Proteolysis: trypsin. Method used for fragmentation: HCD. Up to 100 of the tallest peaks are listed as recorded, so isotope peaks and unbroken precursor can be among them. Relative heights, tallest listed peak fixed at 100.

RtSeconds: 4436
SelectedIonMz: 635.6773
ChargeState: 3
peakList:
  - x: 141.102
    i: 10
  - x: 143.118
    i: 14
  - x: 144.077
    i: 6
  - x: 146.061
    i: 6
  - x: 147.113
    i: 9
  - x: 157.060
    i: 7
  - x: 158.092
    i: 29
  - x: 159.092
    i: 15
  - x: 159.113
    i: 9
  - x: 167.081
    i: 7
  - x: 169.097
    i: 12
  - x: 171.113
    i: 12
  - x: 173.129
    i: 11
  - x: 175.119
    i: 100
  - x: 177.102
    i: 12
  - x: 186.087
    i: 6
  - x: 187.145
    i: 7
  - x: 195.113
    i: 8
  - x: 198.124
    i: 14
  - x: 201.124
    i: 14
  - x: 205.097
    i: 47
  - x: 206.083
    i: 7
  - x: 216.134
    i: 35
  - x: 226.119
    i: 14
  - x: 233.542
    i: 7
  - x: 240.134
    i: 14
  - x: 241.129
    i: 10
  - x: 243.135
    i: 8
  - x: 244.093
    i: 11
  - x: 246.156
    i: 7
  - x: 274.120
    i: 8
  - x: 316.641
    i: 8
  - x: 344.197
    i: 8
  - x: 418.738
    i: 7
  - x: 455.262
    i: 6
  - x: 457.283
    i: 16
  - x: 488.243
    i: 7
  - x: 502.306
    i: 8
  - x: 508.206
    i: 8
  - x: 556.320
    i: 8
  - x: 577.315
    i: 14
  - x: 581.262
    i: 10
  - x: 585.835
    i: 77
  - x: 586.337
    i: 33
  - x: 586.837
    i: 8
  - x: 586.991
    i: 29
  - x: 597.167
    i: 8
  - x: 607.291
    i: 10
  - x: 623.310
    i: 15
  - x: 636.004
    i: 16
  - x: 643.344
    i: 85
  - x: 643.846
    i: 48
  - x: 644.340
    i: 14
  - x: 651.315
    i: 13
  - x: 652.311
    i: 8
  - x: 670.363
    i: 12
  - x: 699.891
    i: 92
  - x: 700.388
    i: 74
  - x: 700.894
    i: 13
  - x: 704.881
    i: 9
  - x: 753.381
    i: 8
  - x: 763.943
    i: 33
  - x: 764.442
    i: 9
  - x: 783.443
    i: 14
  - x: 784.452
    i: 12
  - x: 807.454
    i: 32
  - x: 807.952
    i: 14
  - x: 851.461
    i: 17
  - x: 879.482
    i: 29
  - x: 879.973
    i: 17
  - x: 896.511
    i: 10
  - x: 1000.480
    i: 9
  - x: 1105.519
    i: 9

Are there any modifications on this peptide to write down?
No, none to report.

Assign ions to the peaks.
175.119 (y1) | 344.197 (y5++) | 457.283 (y7++) | 585.835 (y9++) | 643.344 (y10++) | 699.891 (y11++) | 763.943 (y12++) | 807.454 (y13++) | 879.482 (y15++) | 205.097 (b2) | 158.092 (y1-NH3) | 556.320 (y4-NH3) | 670.363 (y5-NH3) | 783.443 (y6-NH3) | 577.315 (y9-NH3++) | 274.120 (b3-H2O) | 177.102 (a2) | 198.124 (int(SK-H2O)) | 216.134 (int(SK)) | 243.135 (int(EL)) | 244.093 (int(DQ)) | 586.337 (y9++ iso1) | 586.837 (y9++ iso2) | 643.846 (y10++ iso1) | 700.388 (y11++ iso1) | 700.894 (y11++ iso2) | 764.442 (y12++ iso1) | 784.452 (y6-NH3 iso1) | 807.952 (y13++ iso1)

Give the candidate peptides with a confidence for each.
FGSSKIDQELINRIER
Chance of being right: 0.99

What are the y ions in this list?
y1, y5, y7, y9, y10, y11, y12, y13 and y15.

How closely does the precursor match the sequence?
The m/z should be 635.6778 in theory, so the error is -0.8 ppm.